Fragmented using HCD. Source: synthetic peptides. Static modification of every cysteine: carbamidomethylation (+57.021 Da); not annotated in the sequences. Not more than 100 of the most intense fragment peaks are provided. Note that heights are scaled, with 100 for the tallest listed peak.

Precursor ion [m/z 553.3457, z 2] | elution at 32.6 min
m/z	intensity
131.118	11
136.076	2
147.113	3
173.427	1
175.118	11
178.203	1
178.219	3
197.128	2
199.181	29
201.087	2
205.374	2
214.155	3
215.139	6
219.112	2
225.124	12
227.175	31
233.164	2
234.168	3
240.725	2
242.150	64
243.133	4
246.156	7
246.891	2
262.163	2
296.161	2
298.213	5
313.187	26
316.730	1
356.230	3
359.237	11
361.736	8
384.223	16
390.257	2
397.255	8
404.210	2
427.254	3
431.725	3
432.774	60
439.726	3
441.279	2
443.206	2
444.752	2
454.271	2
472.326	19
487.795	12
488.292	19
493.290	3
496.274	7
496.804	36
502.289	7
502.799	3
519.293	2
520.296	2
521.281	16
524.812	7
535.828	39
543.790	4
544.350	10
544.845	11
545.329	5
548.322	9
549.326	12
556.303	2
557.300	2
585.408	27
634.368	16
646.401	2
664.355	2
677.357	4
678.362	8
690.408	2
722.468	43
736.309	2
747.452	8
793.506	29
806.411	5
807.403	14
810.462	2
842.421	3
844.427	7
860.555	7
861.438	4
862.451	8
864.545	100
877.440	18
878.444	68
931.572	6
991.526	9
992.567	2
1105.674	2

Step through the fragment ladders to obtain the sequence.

Neutral precursor mass: 1104.677 Da, from m/z 553.3457 at charge 2+.

Starting from water plus a proton (19.018), the y series reads from the C-terminus:
y1 175.118: +156.100 = R
y2 246.156: +71.038 = A
y3 359.237: +113.081 = L/I
y4 472.326: +113.089 = L/I
y5 585.408: +113.082 = L/I
y6 722.468: +137.060 = H
y7 793.506: +71.038 = A
y8 864.545: +71.039 = A
Delta (MH+ - last y): 241.14 = possibly L/I + Q

b ladder from the N-terminus, baseline proton = 1.007:
b2 242.150: +241.143 = possibly L/I + Q
b3 313.187: +71.037 = A
b4 384.223: +71.036 = A
b5 521.281: +137.058 = H
b6 634.368: +113.087 = L/I
b7 747.452: +113.084 = L/I
b9 931.572: +184.120 = possibly A + L/I
Difference between MH+ less water and the last b ion: 156.10 = R

Reading, N- to C-terminus: [241.143]AAHLLLAR (unresolved stretches are given as masses). Mass does not tell L from I, so L stands for either.

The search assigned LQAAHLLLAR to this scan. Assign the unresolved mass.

241.143: LQ, 241.143 by calculation
Peptide mass: 1104.677 Da (calculated).

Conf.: very high
What each peak is:
* 175.118 = y1
* 199.181 = internal-LL-CO
* 214.155 = a2
* 225.124 = b2-NH3
* 227.175 = internal-LL
* 242.150 = b2
* 246.156 = y2
* 296.161 = b3-NH3
* 298.213 = internal-LLA
* 313.187 = b3
* 356.230 = a4
* 359.237 = y3
* 361.736 = y6 2+
* 384.223 = b4
* 397.255 = y7 2+
* 432.774 = y8 2+
* 472.326 = y4
* 488.292 = y9-NH3 2+
* 493.290 = a5
* 496.804 = y9 2+
* 521.281 = b5
* 585.408 = y5
* 634.368 = b6
* 722.468 = y6
* 747.452 = b7
* 793.506 = y7
* 864.545 = y8
* 931.572 = b9